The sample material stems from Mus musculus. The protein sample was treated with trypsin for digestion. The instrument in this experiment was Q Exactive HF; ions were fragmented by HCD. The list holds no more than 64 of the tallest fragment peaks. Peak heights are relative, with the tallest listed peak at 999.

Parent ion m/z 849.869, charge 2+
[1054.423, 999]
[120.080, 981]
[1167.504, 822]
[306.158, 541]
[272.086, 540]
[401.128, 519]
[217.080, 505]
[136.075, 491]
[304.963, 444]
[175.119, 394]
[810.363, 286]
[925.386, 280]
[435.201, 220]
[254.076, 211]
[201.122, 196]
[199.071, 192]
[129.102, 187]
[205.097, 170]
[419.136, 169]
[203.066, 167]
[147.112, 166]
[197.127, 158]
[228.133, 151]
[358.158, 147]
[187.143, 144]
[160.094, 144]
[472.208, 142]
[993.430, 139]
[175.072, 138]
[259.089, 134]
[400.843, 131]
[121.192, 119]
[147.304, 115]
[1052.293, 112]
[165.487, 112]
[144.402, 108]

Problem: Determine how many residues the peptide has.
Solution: Residues: 14.

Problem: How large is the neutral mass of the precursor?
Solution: Neutral mass = 2 × (m/z − 1.00728) = 1697.723 Da.

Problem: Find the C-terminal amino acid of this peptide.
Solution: Arginine (R)

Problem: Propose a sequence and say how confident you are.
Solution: DSSELLEDMMIEMR
How sure: 99%
Competing matches: none close

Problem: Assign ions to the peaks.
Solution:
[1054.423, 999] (y8)
[120.080, 981] (n/a)
[1167.504, 822] (y9)
[306.158, 541] (y2)
[272.086, 540] (b3-H2O)
[401.128, 519] (b4-H2O)
[217.080, 505] (int. SE)
[136.075, 491] (n/a)
[304.963, 444] (n/a)
[175.119, 394] (y1)
[810.363, 286] (y6)
[925.386, 280] (y7)
[435.201, 220] (y3)
[254.076, 211] (n/a)
[201.122, 196] (n/a)
[199.071, 192] (int. SE-H2O)
[129.102, 187] (n/a)
[205.097, 170] (n/a)
[419.136, 169] (b4)
[203.066, 167] (b2)
[147.112, 166] (n/a)
[197.127, 158] (n/a)
[228.133, 151] (n/a)
[358.158, 147] (int. LED)
[187.143, 144] (n/a)
[160.094, 144] (n/a)
[472.208, 142] (n/a)
[993.430, 139] (n/a)
[175.072, 138] (a2)
[259.089, 134] (n/a)
[400.843, 131] (n/a)
[121.192, 119] (n/a)
[147.304, 115] (n/a)
[1052.293, 112] (n/a)
[165.487, 112] (n/a)
[144.402, 108] (n/a)

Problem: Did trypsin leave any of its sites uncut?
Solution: Missed sites: 0.

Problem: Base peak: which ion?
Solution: The m/z 1054.423 peak is y8, meaning the last 8 residues (EDMMIEMR), charge 1+.